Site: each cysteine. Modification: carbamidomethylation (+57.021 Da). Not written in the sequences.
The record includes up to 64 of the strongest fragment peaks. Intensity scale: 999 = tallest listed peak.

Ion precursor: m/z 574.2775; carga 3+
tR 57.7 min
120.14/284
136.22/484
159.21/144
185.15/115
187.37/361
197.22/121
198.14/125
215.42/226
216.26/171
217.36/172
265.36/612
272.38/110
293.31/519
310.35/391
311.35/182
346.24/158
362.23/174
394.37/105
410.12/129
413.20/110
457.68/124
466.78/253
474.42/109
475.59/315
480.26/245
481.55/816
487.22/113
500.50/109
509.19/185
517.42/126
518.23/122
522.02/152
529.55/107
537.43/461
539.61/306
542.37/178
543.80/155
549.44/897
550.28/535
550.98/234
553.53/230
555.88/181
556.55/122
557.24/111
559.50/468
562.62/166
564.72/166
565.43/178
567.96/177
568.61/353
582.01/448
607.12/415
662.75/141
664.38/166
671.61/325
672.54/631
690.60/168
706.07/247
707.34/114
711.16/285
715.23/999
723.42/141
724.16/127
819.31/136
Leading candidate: YETDIGAFTWGPHAR [high]
Modifications: none | Formula: C79H109N21O23 | Calculated mass: 1719.8005 Da | Mass error: +5.9 ppm | Protein: Amphiphysin (Amph, A0A668KM31) | Residues: 423-437 | Observed mass: 1719.811 Da
Assignments: y4 480.26 | y5 537.43 | y6 723.42 | y7^2+ 413.20 | y9^2+ 522.02 | y11^2+ 607.12 | y12^2+ 664.38 | y13^2+ 715.23 | b2 293.31 | b3 394.37 | b4 509.19 | a2 265.36 | p-H2O^3+ 568.61 | Imm-F 120.14 | Imm-Y 136.22 | Imm-W 159.21

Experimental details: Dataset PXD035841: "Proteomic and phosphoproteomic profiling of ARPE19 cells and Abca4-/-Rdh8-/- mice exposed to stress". Organisms in this study: Homo sapiens and Mus musculus. The sample: genotype: Abca4-/-Rdh8-/- double knockout; material: retina. Protease: trypsin. The fragmentation method was HCD, and the measurements were made on Orbitrap Fusion Lumos. Low-resolution MS/MS; allow 0.5 m/z on fragment masses.